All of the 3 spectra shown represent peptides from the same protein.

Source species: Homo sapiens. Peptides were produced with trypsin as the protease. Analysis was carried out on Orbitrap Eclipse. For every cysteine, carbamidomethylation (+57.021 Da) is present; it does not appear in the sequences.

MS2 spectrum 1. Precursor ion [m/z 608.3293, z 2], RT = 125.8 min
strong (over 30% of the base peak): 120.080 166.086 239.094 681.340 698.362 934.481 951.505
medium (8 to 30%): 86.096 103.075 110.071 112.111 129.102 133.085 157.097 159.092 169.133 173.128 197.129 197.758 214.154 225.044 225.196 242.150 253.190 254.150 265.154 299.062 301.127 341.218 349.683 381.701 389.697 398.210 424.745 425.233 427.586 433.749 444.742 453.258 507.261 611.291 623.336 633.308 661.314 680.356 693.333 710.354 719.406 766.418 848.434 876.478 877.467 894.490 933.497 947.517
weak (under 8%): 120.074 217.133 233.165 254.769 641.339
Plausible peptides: {"QIVWNGPVGVF": "99%"}
Identified fragments:
  166.086 y1+
  265.154 y2+
  242.150 b2+
  341.218 b3+
  641.339 b5+
  698.362 b6+
  894.490 b8+
  951.505 b9+
  623.336 b5-H2O+
  680.356 b6-H2O+
  681.340 b6-NH3+
  876.478 b8-H2O+
  933.497 b9-H2O+
  934.481 b9-NH3+
  214.154 a2+
  129.102 int(VG-CO)
  157.097 int(VG)
  169.133 int(PV-CO)
  197.129 int(PV)
  254.150 int(GPV)
  301.127 int(WN)
  86.096 imm L/I
  120.080 imm F
  159.092 imm W

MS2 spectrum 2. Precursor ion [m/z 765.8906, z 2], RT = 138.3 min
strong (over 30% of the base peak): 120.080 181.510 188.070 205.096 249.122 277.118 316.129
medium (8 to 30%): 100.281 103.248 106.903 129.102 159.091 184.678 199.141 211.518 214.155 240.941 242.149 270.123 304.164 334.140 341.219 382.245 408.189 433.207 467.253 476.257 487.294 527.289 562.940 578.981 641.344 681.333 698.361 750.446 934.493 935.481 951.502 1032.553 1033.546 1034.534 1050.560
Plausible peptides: {"QIVWNGPVGVFEW": "99%"}
Identified fragments:
  205.096 y1+
  334.140 y2+
  242.149 b2+
  341.219 b3+
  527.289 b4+
  641.344 b5+
  698.361 b6+
  951.502 b9+
  1050.560 b10+
  316.129 y2-H2O+
  681.333 b6-NH3+
  1032.553 b10-H2O+
  1033.546 b10-NH3+
  214.155 a2+
  249.122 int(FE-CO)
  277.118 int(FE)
  304.164 int(GVF)
  433.207 int(GVFE)
  120.080 imm F
  159.091 imm W

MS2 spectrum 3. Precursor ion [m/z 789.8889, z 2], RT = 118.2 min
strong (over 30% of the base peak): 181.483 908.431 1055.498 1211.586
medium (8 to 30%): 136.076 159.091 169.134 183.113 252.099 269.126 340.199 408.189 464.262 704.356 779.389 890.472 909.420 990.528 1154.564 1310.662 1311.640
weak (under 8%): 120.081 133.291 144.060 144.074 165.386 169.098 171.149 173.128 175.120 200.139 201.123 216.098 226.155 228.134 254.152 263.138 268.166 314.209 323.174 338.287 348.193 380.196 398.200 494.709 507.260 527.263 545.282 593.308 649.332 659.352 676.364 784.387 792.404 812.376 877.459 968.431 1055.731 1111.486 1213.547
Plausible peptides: {"NGPVGVFEWEAFAR": "99%"}
Identified fragments:
  175.120 y1+
  464.262 y4+
  593.308 y5+
  779.389 y6+
  908.431 y7+
  1055.498 y8+
  1154.564 y9+
  1211.586 y10+
  1310.662 y11+
  704.356 y12++
  269.126 b3+
  252.099 b3-NH3+
  408.189 b5-NH3+
  507.260 b6-NH3+
  144.074 a2+
  254.152 int(GPV)
  120.081 imm F
  159.091 imm W

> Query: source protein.
Phosphoglycerate kinase 1 (PGK1, P00558).

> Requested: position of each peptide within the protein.
QIVWNGPVGVF (333-343), QIVWNGPVGVFEW (333-345), NGPVGVFEWEAFAR (337-350).

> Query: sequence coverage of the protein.
Covered: 18 of 417 residues = 4%.